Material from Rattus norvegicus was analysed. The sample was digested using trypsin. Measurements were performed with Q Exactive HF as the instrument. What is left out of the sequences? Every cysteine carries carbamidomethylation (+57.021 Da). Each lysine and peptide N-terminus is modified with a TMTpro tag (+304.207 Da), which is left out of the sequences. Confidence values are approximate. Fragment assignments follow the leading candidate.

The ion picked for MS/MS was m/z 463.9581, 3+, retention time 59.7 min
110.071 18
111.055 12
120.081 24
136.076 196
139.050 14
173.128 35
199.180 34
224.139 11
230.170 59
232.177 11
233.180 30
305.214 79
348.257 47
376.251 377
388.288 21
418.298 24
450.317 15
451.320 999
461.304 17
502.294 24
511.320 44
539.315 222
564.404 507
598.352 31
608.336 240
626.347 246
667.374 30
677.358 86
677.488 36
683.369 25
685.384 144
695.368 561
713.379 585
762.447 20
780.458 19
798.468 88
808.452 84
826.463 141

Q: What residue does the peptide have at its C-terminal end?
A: That is lysine (K).

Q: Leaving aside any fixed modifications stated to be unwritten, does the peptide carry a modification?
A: No reportable modification.

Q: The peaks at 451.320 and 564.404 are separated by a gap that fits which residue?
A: The two peaks differ by 113.084; this matches leucine or isoleucine (L/I), residue mass 113.084.

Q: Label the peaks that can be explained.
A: imm. Y (136.076), tag ion (305.214), a1 (348.257), b1 (376.251), y1 (451.320), a2 (511.320), b2 (539.315), y2 (564.404), a3 (598.352), b3-H2O (608.336), b3 (626.347), y3 (677.488), a4 (685.384), b4-H2O (695.368), b4 (713.379), a5 (798.468), b5-H2O (808.452), b5 (826.463)

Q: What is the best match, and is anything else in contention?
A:
  AYSSLIK (firm, 99%)

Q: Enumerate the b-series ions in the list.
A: b1, b2, b3, b4 and b5.

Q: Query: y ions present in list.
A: y1, y2 and y3.

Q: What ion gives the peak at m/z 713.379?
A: Ion b4 is the peak at m/z 713.379: the first 4 residues (AYSS), charge 1+.